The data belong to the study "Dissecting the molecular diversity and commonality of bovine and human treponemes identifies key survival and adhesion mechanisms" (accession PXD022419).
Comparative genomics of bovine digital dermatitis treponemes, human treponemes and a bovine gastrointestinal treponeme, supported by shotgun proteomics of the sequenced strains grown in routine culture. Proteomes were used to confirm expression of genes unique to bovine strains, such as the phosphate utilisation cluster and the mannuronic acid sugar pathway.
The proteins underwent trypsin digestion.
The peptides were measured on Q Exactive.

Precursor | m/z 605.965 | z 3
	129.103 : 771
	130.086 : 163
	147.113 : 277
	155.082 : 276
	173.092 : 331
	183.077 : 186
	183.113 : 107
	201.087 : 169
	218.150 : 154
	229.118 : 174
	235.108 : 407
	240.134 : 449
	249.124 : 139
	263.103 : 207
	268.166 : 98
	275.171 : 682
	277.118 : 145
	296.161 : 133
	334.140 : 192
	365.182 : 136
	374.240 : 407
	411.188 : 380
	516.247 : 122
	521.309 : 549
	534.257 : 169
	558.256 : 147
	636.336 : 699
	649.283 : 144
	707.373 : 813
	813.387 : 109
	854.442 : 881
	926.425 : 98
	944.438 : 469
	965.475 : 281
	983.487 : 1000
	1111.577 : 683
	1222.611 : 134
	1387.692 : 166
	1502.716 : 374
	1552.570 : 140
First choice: EALDFEKEFADFVGAK [confident, 99%]
Mods: none; Monoisotopic mass: 1814.8727 Da; Share of listed intensity explained: 87%; Backbone bonds with an ion: 13 of 15; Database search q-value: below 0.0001; Protein: DegT/DnrJ/EryC1/StrS aminotransferase family protein (spsC, A0A0B7GWZ4); Location: 35-50; Precursor neutral mass: 1814.873 Da
Identified fragments:
	129.103 : 771 y1-H2O
	130.086 : 163 y1-NH3
	147.113 : 277 y1
	155.082 : 276 unknown
	173.092 : 331 a2
	183.077 : 186 b2-H2O
	183.113 : 107 unknown
	201.087 : 169 b2
	218.150 : 154 y2
	229.118 : 174 int. LD
	235.108 : 407 int. DF-CO
	240.134 : 449 unknown
	249.124 : 139 int. FE-CO
	263.103 : 207 int. DF
	268.166 : 98 unknown
	275.171 : 682 y3
	277.118 : 145 int. FE
	296.161 : 133 b3-H2O
	334.140 : 192 int. FAD
	365.182 : 136 unknown
	374.240 : 407 y4
	411.188 : 380 b4-H2O
	516.247 : 122 unknown
	521.309 : 549 y5
	534.257 : 169 int. FEKE
	558.256 : 147 b5-H2O
	636.336 : 699 y6
	649.283 : 144 unknown
	707.373 : 813 y7
	813.387 : 109 unknown
	854.442 : 881 y8
	926.425 : 98 unknown
	944.438 : 469 b8-H2O
	965.475 : 281 y9-H2O
	983.487 : 1000 y9
	1111.577 : 683 y10
	1222.611 : 134 y11-H2O
	1387.692 : 166 y12
	1502.716 : 374 y13
	1552.570 : 140 unknown